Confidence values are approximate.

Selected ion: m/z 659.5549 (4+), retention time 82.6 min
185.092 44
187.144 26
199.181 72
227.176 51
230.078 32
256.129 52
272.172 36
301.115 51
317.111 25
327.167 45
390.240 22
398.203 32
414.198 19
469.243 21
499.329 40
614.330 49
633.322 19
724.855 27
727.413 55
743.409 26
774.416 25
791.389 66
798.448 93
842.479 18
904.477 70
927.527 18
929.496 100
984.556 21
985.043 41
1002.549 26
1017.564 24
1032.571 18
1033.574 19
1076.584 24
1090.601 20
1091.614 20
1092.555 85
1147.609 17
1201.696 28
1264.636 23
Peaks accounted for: y4 at 499.329; y6 +ED at 743.409; y7 +V at 842.479; y8 +S at 929.496; y9 +F at 1076.584; y10 +A at 1147.609; y13(2+) +DAD at 724.855; b2 +[Acetyl]-AA at 185.092; b3 +A at 256.129; b4 +A at 327.167; b5 +A at 398.203; b6 +A at 469.243
Best hit: [Acetyl]-AAAAAAAGDSDSWDADAFSVEDPVRK (prob. 0.90)
Mods: acetylation on the N-terminus; Mass error: +2.7 ppm; Residues whose order the peaks leave open: A1-A2, A7-W13, D14-D16, E21-D22, P23-K26

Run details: The sample originates from Homo sapiens. Conditions of this sample: material: cells; extract: anti-Flag immunoprecipitation. Cleavage enzyme: trypsin. Acquisition details: instrument Q Exactive HF, fragmentation HCD.